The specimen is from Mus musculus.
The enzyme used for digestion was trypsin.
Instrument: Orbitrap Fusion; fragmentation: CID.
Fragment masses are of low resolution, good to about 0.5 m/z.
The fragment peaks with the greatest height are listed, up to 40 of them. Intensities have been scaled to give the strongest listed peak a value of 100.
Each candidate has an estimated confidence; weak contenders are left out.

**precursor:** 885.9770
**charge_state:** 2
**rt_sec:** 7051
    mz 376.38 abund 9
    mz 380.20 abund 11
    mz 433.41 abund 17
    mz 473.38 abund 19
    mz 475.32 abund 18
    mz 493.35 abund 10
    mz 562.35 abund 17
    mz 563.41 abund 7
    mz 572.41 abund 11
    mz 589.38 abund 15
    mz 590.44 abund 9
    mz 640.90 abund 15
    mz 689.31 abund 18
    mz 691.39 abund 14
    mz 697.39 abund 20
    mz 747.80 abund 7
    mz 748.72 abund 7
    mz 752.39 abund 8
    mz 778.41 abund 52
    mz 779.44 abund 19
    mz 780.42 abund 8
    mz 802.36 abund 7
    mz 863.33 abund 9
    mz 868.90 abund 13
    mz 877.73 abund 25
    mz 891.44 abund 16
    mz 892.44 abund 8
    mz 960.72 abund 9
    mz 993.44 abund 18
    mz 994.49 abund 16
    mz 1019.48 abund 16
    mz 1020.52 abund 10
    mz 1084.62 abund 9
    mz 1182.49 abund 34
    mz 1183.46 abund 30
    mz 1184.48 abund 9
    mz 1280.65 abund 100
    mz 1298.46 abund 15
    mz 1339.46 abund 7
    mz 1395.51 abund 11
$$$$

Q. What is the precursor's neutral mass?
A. Result 1769.939 Da; calc: (m/z − 1.00728) × 2.

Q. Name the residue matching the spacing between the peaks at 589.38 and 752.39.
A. Delta = 163.01; match: tyrosine (Y) (residue mass 163.06).

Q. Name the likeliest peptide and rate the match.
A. YIVNVYQISEEGK(+229.16)
Chance of being right: 0.99

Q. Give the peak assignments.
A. 376.38 is y1+ or b3+, 433.41 is y2+, 473.38 is b4-NH3+, 562.35 is y3+, 563.41 is y3+ iso1, 572.41 is b5-NH3+, 589.38 is b5+, 691.39 is y4+, 747.80 is y11++, 752.39 is b6+, 778.41 is y5+, 779.44 is y5+ iso1, 863.33 is b7-NH3+, 877.73 is p-NH3++, 891.44 is y6+, 892.44 is y6+ iso1, 993.44 is b8+, 1019.48 is y7+, 1020.52 is y7+ iso1, 1182.49 is y8+, 1183.46 is y8+ iso1, 1395.51 is b12+ or y10+

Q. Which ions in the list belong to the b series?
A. b5, b6 and b8.

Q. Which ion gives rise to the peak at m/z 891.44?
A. At m/z 891.44: y6+, corresponding to the last 6 residues (ISEEGK), charge 1+.

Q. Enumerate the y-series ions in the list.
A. y2, y3, y4, y5, y6, y7, y8 and y11.

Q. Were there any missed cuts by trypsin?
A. No site was missed.